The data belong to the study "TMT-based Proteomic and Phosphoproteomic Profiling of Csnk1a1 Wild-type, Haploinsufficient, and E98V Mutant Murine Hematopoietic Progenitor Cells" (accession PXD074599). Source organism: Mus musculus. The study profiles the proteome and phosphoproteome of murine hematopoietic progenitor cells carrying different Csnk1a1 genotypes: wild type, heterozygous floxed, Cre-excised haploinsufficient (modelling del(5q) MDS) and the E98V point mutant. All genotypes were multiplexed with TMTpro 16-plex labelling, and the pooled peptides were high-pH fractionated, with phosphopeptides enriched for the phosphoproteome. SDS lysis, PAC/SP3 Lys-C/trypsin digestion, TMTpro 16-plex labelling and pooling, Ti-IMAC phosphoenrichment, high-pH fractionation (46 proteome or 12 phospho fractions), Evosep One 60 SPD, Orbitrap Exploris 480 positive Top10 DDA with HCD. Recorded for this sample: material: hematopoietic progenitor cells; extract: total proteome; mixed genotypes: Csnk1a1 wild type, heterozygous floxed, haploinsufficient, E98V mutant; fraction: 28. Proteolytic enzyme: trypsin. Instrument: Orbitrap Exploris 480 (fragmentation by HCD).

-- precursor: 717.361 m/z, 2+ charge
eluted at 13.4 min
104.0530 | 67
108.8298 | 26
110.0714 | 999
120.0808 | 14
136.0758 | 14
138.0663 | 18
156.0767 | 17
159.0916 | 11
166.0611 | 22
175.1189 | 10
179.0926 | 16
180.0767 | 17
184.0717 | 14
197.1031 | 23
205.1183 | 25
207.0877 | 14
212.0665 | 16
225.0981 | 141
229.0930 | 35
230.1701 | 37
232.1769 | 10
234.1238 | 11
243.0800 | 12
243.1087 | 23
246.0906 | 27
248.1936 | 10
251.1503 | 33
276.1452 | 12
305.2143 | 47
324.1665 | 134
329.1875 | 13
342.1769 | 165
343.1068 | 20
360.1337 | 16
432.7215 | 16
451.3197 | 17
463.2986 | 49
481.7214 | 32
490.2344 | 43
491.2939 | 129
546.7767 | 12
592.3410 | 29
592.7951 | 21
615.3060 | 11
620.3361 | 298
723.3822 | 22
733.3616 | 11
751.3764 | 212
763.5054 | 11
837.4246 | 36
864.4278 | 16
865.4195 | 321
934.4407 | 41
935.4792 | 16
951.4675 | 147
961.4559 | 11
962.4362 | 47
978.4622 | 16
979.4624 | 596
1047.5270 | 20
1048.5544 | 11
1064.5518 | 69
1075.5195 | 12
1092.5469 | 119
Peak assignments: 110.0714 (H immonium), 979.4624 (b5), 865.4195 (b4), 620.3361 (b2), 751.3764 (b3), 342.1769 (y3), 951.4675 (a5), 225.0981 (int HS), 324.1665 (y3-18), 491.2939 (b1), 1092.5469 (b6), 1064.5518 (a6), 104.0530 (M immonium), 463.2986 (a1), 962.4362 (b5-17), 305.2143 (cleaved tag), 837.4246 (a4), 229.0930 (int NN), 251.1503 (int IH), 592.3410 (a2), 246.0906 (int MN), 205.1183 (y2), 197.1031 (int HS-28), 723.3822 (a3), 360.1337 (int MNN), 207.0877 (int HS-18), 1075.5195 (b6-17), 615.3060 (b7^2), 159.0916 (W immonium), 733.3616 (b3-18), 961.4559 (b5-18)
Peptide call: [+304.2071]-WEMNNIHSV, 0.99
Monoisotopic mass: 1432.7094 Da
Bonds covered: 7 of 8
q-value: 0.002
Source protein: N-acetylgalactosaminyltransferase 7 (Galnt7, Q80VA0)
Species: Mus musculus
Precursor neutral mass: 1432.707 Da